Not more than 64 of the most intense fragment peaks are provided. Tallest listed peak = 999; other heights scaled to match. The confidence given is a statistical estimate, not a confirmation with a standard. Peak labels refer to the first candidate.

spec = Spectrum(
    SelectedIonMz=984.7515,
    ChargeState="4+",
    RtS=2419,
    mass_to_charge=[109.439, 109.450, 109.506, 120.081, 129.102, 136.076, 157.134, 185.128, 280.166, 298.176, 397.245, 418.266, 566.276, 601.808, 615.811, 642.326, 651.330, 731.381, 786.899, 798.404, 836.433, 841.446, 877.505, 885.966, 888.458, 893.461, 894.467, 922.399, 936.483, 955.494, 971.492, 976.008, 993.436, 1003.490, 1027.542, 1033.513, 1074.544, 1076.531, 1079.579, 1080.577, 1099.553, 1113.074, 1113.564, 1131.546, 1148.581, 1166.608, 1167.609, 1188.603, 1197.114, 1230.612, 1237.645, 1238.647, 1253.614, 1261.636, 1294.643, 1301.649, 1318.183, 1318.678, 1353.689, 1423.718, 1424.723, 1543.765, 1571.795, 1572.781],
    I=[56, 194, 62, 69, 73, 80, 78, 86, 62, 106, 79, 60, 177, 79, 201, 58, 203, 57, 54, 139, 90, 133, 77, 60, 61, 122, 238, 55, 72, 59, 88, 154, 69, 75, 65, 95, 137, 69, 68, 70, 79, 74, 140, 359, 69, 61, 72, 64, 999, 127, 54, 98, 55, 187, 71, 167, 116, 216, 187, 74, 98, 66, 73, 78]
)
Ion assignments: y4 at 418.266, y7 +PYY at 841.446, y8 +N at 955.494, y19^2+ at 1113.074, y20^2+ +A at 1148.581, y21^2+ +P at 1197.114, y21^3+ at 798.404, y22^2+ +E at 1261.636, y23^2+ +L at 1318.183, y24^2+ +A at 1353.689, b8 at 888.458, b9 +D at 1003.490, b11 +AG at 1131.546, b11^2+ at 566.276, b12 +V at 1230.612, b12^2+ at 615.811, b13 +A at 1301.649, b13^2+ at 651.330, b15 +LE at 1543.765, y1-H2O at 129.102, y21-NH3^2+ at 1188.603, internal AL-CO at 157.134, internal AL at 185.128, internal PVSI at 397.245, immonium F at 120.081, immonium Y at 136.076, y23^2+ iso1 at 1318.678
Sequence: GYRPVSIDDAGVALEPAGDFVRLDQPELNPYYTAVK
Certainty: 90%
Mods: none | Monoisotopic mass: 3934.9741 Da | Precursor error: +0.7 ppm | Bond coverage: 12 of 35 | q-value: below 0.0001 | Species: Akkermansia muciniphila | Measured neutral mass: 3934.977 Da | Residues the ladder does not order: G1-D8, A10-G11, G18-L28, P30-Y32, T33-K36

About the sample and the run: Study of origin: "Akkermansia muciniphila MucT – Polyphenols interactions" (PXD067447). The origin of the sample is Akkermansia muciniphila ATCC BAA-835. Recorded for this sample: strain: MucT (ATCC BAA-835); material: cells; medium: basal medium; treatment: vehicle control; time: 12 h. Proteolysis was carried out with trypsin. The instrument in this experiment was Orbitrap Exploris 480; ions were fragmented by HCD.